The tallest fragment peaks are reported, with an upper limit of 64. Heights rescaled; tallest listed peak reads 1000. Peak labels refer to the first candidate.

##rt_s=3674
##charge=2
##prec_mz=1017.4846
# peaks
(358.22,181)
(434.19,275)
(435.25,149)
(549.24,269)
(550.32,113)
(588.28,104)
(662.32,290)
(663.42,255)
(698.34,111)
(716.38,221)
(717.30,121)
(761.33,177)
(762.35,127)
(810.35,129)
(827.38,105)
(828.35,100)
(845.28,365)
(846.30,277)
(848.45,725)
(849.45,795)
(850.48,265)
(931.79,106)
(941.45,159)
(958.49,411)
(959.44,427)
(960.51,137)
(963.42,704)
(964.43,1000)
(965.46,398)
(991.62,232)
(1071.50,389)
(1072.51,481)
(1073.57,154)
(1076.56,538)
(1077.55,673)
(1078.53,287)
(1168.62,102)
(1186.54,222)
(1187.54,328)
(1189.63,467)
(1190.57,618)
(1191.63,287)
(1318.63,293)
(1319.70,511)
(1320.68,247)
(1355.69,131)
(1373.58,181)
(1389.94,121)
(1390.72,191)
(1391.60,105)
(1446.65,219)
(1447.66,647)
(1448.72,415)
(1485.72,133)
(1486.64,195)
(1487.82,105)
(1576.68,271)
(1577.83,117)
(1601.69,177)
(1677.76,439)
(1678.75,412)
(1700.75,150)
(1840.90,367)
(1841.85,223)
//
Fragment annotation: y(3) 434.19, y(4) 549.24, y(5) 662.32, y(6) 761.33, y(7) 848.45, y(8) 963.42, y(9) 1076.56, y(10) 1189.63, y(11) 1318.63, y(13) 1446.65, b(3) 358.22, b(5) 588.28, b(7) 716.38, b(8) 845.28, b(9) 958.49, b(10) 1071.50, b(11) 1186.54, b(14) 1485.72, b(7)-H2O 698.34, b(8)-H2O 827.38, y(4) iso1 550.32, b(7) iso1 717.30
Proposed sequence: GHYTEGAELIDSVLDVC(+57.02)R [99%]
Elemental formula: C86H136N24O31S | Monoisotopic mass: 2032.9524 Da | Explained intensity: 34% | Backbone bonds with an ion: 11 of 17 | Order not fixed by the main ion series: G1-Y3, T4-E5, G6-A7, V16-R18

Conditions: Species of origin: Trypanosoma cruzi Dm28c. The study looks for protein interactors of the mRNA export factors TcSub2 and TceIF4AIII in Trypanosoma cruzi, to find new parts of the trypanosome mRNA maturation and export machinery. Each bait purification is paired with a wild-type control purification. Sample details: strain: Dm28c; genotype: wild type. Proteins were cut into peptides with trypsin. These spectra were measured on LTQ Orbitrap XL ETD. Fragments were measured at unit resolution, so match them within 0.5 m/z.